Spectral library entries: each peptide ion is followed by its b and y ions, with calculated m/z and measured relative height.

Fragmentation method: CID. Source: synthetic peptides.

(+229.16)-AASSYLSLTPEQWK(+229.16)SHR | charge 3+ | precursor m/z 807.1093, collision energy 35
301.207 : 11 b1 / 312.178 : 5 y2 / 372.244 : 5 b2 /
399.210 : 5 y3 / 459.276 : 7 b3 / 471.777 : 9 y5 2+ /
535.806 : 30 y6 2+ / 546.308 : 16 b4 / 600.328 : 5 y7 2+ /
648.854 : 53 y8 2+ / 699.378 : 30 y9 2+ / 709.372 : 46 b5 /
755.920 : 21 y10 2+ / 756.468 : 21 y4 / 799.436 : 11 y11 2+ /
822.456 : 25 b6 / 855.978 : 9 y12 2+ / 909.488 : 37 b7 /
937.510 : 7 y13 2+ / 942.547 : 12 y5 / 981.026 : 18 y14 2+ /
1011.059 : 14 b14 2+ / 1022.572 : 21 b8 / 1024.542 : 14 y15 2+ /
1054.575 : 7 b15 2+ / 1060.060 : 26 y16 2+ / 1070.606 : 12 y6 /
1123.104 : 100 b16 2+ / 1123.620 : 95 b9 / 1199.648 : 9 y7 /
1296.701 : 60 y8 / 1349.715 : 4 b11 / 1397.749 : 16 y9 /
1477.774 : 2 b12 / 1510.833 : 5 y10 / 1597.865 : 5 y11

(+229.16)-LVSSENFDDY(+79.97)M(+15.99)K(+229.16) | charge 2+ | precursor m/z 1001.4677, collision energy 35
343.254 : 27 b1 / 376.276 : 17 y1 / 442.323 : 44 b2 /
523.311 : 3 y2 / 529.355 : 22 b3 / 616.387 : 13 b4 /
737.294 : 4 y9 2+ / 745.429 : 41 b5 / 766.341 : 62 y3 /
780.810 : 1 y10 2+ / 830.344 : 3 y11 2+ / 859.472 : 28 b6 /
881.368 : 67 y4 / 1006.541 : 9 b7 / 1121.568 : 100 b8 /
1143.463 : 17 y6 / 1236.595 : 95 b9 / 1257.506 : 28 y7 /
1386.549 : 2 y8 / 1473.581 : 15 y9 / 1479.624 : 10 b10 /
1560.613 : 30 y10 / 1626.660 : 6 b11 / 1659.681 : 16 y11

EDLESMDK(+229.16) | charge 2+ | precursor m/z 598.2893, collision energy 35
245.077 : 6 b2 / 355.191 : 2 y4 2+ / 358.161 : 7 b3 /
376.276 : 41 y1 / 419.713 : 4 y5 2+ / 476.255 : 21 y6 2+ /
487.203 : 18 b4 / 491.303 : 100 y2 / 533.768 : 2 y7 2+ /
574.235 : 13 b5 / 622.343 : 35 y3 / 705.276 : 21 b6 /
709.375 : 66 y4 / 820.303 : 26 b7 / 838.418 : 20 y5 /
951.502 : 5 y6

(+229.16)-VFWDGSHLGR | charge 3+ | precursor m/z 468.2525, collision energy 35
173.116 : 2 y3 2+ / 175.119 : 6 y1 / 232.140 : 28 y2 /
241.645 : 47 y4 2+ / 285.161 : 18 y5 2+ / 313.672 : 100 y6 2+ /
329.239 : 20 b1 / 345.224 : 59 y3 / 371.186 : 48 y7 2+ /
464.225 : 2 y8 2+ / 476.307 : 61 b2 / 482.283 : 28 y4 /
529.766 : 25 b7 2+ / 537.759 : 4 y9 2+ / 569.315 : 15 y5 /
586.309 : 7 b8 2+ / 614.819 : 2 b9 2+ / 626.337 : 16 y6 /
662.386 : 34 b3 / 741.364 : 39 y7 / 777.413 : 55 b4 /
834.435 : 10 b5 / 921.467 : 9 b6 / 927.443 : 1 y8

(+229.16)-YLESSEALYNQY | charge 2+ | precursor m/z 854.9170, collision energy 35
424.183 : 25 y3 / 587.246 : 33 y4 / 635.360 : 8 b3 /
700.330 : 25 y5 / 771.367 : 17 y6 / 938.467 : 17 b6 /
1009.504 : 33 b7 / 1122.588 : 100 b8 / 1285.651 : 92 b9 /
1399.694 : 17 b10

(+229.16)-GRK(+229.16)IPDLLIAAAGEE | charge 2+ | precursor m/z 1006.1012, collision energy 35
405.162 : 1 y4 / 443.293 : 5 b2 / 476.199 : 2 y5 /
547.236 : 2 y6 / 619.903 : 24 b7 2+ / 660.320 : 2 y7 /
676.445 : 44 b8 2+ / 732.987 : 52 b9 2+ / 768.505 : 62 b10 2+ /
773.404 : 1 y8 / 800.551 : 6 b3 / 804.024 : 65 b11 2+ /
839.543 : 74 b12 2+ / 863.009 : 2 y14 2+ / 868.053 : 48 b13 2+ /
886.488 : 10 y9 / 913.635 : 24 b4 / 932.575 : 100 b14 2+ /
1098.568 : 5 y11 / 1125.714 : 77 b6 / 1238.798 : 6 b7 /
1351.883 : 9 b8 / 1464.967 : 10 b9 / 1536.004 : 6 b10 /
1568.910 : 1 y13 / 1607.041 : 3 b11

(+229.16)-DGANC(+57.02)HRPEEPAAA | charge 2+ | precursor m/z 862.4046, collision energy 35
329.182 : 7 y4 / 345.197 : 29 b1 / 402.219 : 3 b2 /
458.225 : 3 y5 / 473.256 : 4 b3 / 520.748 : 11 b7 2+ /
569.275 : 4 b8 2+ / 587.267 : 12 y6 / 626.280 : 3 y11 2+ /
633.796 : 37 b9 2+ / 661.799 : 2 y12 2+ / 684.320 : 38 y7 /
690.310 : 20 y13 2+ / 698.317 : 100 b10 2+ / 747.329 : 21 b5 /
782.362 : 54 b12 2+ / 817.881 : 69 b13 2+ / 840.421 : 24 y8 /
884.388 : 12 b6 / 977.480 : 15 y9 / 1040.489 : 25 b7 /
1137.511 : 6 y10 / 1251.553 : 7 y11 / 1266.585 : 5 b9 /
1322.591 : 1 y12 / 1379.612 : 38 y13 / 1395.627 : 6 b10

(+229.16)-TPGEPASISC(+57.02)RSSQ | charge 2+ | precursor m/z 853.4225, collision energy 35
331.218 : 53 b1 / 462.714 : 3 y8 2+ / 477.242 : 2 y4 /
485.292 : 7 b3 / 498.232 : 2 y9 2+ / 546.759 : 15 y10 2+ /
611.280 : 1 y11 2+ / 614.335 : 67 b4 / 637.272 : 7 y5 /
639.791 : 3 y12 2+ / 688.317 : 30 y13 2+ / 693.356 : 21 b11 2+ /
724.304 : 21 y6 / 780.388 : 84 b13 2+ / 782.425 : 16 b6 /
837.388 : 12 y7 / 869.457 : 5 b7 / 924.420 : 15 y8 /
982.541 : 8 b8 / 995.457 : 3 y9 / 1069.573 : 10 b9 /
1092.510 : 100 y10 / 1221.553 : 3 y11 / 1229.603 : 2 b10 /
1278.574 : 6 y12 / 1375.627 : 93 y13

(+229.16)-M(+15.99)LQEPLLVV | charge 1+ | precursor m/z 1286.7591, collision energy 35
443.323 : 1 y4 / 490.290 : 2 b2 / 540.376 : 2 y5 /
618.348 : 8 b3 / 747.391 : 47 b4 / 844.444 : 2 b5 /
910.561 : 1 y8 / 957.528 : 21 b6 / 1070.612 : 65 b7 /
1169.680 : 100 b8

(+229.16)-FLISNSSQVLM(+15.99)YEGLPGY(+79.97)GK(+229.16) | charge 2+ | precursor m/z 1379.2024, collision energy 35
433.297 : 5 y2 / 490.323 : 8 b2 / 603.407 : 9 b3 /
676.327 : 3 y3 / 690.439 : 6 b4 / 720.328 : 1 y10 2+ /
733.348 : 8 y4 / 776.870 : 1 y11 2+ / 804.482 : 10 b5 /
830.401 : 100 y5 / 890.433 : 2 y13 2+ / 891.514 : 10 b6 /
933.949 : 2 y14 2+ / 943.485 : 7 y6 / 977.465 : 5 y15 2+ /
978.546 : 6 b7 / 1000.507 : 31 y7 / 1078.003 : 3 y17 2+ /
1106.604 : 17 b8 / 1129.549 : 3 y8 / 1134.545 : 5 y18 2+ /
1191.087 : 4 y19 2+ / 1205.673 : 31 b9 / 1292.613 : 25 y9 /
1318.757 : 27 b10 / 1439.648 : 11 y10 / 1465.792 : 13 b11 /
1552.732 : 17 y11 / 1628.856 : 8 b12 / 1651.800 : 8 y12 /
1757.898 : 18 b13 / 1779.859 : 1 y13 / 1814.920 : 8 b14 /
1866.891 : 6 y14 / 1928.004 : 49 b15 / 1953.923 : 2 y15

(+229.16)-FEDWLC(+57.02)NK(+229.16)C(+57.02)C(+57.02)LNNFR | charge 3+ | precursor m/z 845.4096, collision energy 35
322.187 : 1 y2 / 377.239 : 7 b1 / 436.230 : 1 y3 /
506.281 : 7 b2 / 550.273 : 4 y4 / 621.308 : 54 b3 /
663.357 : 3 y5 / 670.842 : 5 y8 2+ / 727.863 : 9 y9 2+ /
776.405 : 12 b8 2+ / 807.387 : 19 b4 / 823.388 : 30 y6 /
856.420 : 2 b9 2+ / 864.421 : 7 y11 2+ / 920.472 : 8 b5 /
936.436 : 8 b10 2+ / 957.460 : 100 y12 2+ / 983.419 : 8 y7 /
992.978 : 9 b11 2+ / 1014.974 : 14 y13 2+ / 1049.999 : 7 b12 2+ /
1079.495 : 13 y14 2+ / 1080.502 : 6 b6 / 1107.021 : 13 b13 2+ /
1180.555 : 23 b14 2+ / 1194.545 : 3 b7 / 1340.677 : 1 y8 /
1454.719 : 1 y9 / 1614.750 : 1 y10

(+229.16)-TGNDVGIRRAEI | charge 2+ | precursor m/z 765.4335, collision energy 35
331.218 : 2 b1 / 388.239 : 1 b2 / 457.283 : 8 y8 2+ /
488.283 : 8 y4 / 502.282 : 6 b3 / 514.796 : 1 y9 2+ /
521.796 : 1 b8 2+ / 571.817 : 2 y10 2+ / 599.846 : 13 b9 2+ /
600.328 : 10 y11 2+ / 617.309 : 100 b4 / 635.365 : 11 b10 2+ /
644.384 : 9 y5 / 699.886 : 85 b11 2+ / 716.378 : 12 b5 /
757.468 : 32 y6 / 814.489 : 2 y7 / 886.483 : 4 b7 /
913.558 : 76 y8 / 1028.585 : 4 y9 / 1042.584 : 4 b8 /
1199.649 : 1 y11

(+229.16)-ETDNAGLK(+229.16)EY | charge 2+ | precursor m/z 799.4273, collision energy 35
359.213 : 15 b1 / 460.260 : 7 b2 / 575.287 : 100 b3 /
644.369 : 47 b8 2+ / 668.382 : 18 y3 / 689.330 : 13 b4 /
708.890 : 90 b9 2+ / 760.367 : 15 b5 / 781.466 : 10 y4 /
817.389 : 9 b6 / 838.487 : 23 y5 / 909.524 : 16 y6 /
930.473 : 13 b7 / 1023.567 : 96 y7 / 1138.594 : 9 y8 /
1239.642 : 22 y9

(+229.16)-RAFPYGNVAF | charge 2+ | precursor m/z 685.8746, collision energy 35
237.123 : 2 y2 / 386.271 : 3 b1 / 432.750 : 2 b5 2+ /
457.308 : 2 b2 / 461.261 : 2 b6 2+ / 518.282 : 55 b7 2+ /
567.817 : 55 b8 2+ / 603.335 : 100 b9 2+ / 604.377 : 18 b3 /
670.320 : 3 y6 / 767.372 : 7 y7 / 864.493 : 3 b5 /
914.441 : 2 y8 / 921.514 : 3 b6 / 1035.557 : 11 b7 /
1134.626 : 6 b8 / 1205.663 : 2 b9